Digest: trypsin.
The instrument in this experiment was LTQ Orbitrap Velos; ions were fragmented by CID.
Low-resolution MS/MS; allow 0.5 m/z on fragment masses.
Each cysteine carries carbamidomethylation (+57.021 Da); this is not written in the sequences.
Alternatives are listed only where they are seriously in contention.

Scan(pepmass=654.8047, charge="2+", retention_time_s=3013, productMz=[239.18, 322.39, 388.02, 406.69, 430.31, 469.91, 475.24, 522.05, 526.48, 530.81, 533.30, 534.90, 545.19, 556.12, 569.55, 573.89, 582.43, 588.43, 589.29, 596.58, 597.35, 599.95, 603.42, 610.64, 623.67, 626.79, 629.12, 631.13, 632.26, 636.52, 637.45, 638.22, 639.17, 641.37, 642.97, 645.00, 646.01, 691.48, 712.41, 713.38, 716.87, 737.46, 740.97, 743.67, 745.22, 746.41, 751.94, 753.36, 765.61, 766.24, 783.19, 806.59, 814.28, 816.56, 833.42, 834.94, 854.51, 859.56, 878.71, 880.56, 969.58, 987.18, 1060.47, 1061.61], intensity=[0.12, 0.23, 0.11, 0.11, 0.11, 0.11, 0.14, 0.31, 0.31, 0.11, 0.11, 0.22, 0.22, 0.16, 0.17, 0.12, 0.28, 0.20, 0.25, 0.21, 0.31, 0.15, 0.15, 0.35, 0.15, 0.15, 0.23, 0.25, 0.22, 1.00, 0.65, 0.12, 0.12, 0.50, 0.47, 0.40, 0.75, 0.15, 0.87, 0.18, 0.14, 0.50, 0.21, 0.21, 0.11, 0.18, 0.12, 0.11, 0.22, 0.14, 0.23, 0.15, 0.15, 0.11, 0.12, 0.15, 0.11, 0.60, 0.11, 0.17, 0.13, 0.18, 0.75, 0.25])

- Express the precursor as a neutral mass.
  M = (m/z − 1.00728) × 2 = 1307.595 Da.

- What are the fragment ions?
  322.39 -> y2 +FR | 526.48 -> y4 +GF | 641.37 -> y5 +D | 712.41 -> y6 +A | 859.56 -> y7 +F | 430.31 -> y7 2+ | 1060.47 -> y9 +SN | 530.81 -> y9 2+ | 597.35 -> b5 | 646.01 -> precursor-H2O 2+ | 713.38 -> y6 iso1 | 1061.61 -> y9 iso1

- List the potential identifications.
    FTSNFADGFFR: 99%

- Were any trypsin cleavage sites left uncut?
  No site was missed.

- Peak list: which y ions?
  y2, y4, y5, y6, y7 and y9.

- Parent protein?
  Intradiol ring-cleavage dioxygenases domain-containing protein (BN1723_003970, A0A0G4MGC0), residues 289 to 299; the same sequence is also encoded elsewhere (other genes: 2).